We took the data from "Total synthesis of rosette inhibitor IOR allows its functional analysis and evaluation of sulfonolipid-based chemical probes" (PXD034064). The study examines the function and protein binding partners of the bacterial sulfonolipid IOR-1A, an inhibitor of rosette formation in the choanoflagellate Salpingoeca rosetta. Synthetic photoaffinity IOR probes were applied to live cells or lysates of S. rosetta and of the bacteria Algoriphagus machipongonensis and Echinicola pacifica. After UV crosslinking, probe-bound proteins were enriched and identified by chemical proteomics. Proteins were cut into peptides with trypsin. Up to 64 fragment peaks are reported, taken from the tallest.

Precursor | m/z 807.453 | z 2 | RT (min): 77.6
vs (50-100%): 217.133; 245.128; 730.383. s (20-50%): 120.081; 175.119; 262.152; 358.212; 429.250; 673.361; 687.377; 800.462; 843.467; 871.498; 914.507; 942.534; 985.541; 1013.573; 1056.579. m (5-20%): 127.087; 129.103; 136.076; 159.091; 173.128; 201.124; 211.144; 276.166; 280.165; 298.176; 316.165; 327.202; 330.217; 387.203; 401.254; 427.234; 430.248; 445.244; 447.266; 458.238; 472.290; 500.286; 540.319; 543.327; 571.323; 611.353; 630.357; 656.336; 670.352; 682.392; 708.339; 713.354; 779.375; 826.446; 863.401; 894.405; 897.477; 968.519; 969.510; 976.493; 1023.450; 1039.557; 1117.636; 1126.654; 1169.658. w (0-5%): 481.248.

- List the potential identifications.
  SLPFIAAALGPEK(+43.01)TR
Est. probability: 0.90

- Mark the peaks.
  120.081 = imm(F) | 173.128 = a2 | 175.119 = y1 | 201.124 = b2 | 211.144 = int(LP) | 217.133 = int(PF-CO) | 245.128 = int(PF) | 276.166 = y2 | 280.165 = b3-H2O | 298.176 = b3 | 327.202 = int(IAAA) | 358.212 = int(LPF) | 427.234 = b4-H2O | 429.250 = int(PFIA) | 445.244 = b4 | 447.266 = y3 | 500.286 = int(PFIAA) | 540.319 = b5-H2O | 571.323 = int(PFIAAA) | 611.353 = b6-H2O | 656.336 = y5-NH3 | 673.361 = y5 | 682.392 = b7-H2O | 713.354 = y6-NH3 | 730.383 = y6 | 826.446 = y7-NH3 | 843.467 = y7 | 897.477 = y8-NH3 | 914.507 = y8 | 968.519 = y9-NH3 | 985.541 = y9 | 1039.557 = y10-NH3 | 1056.579 = y10 | 1169.658 = y11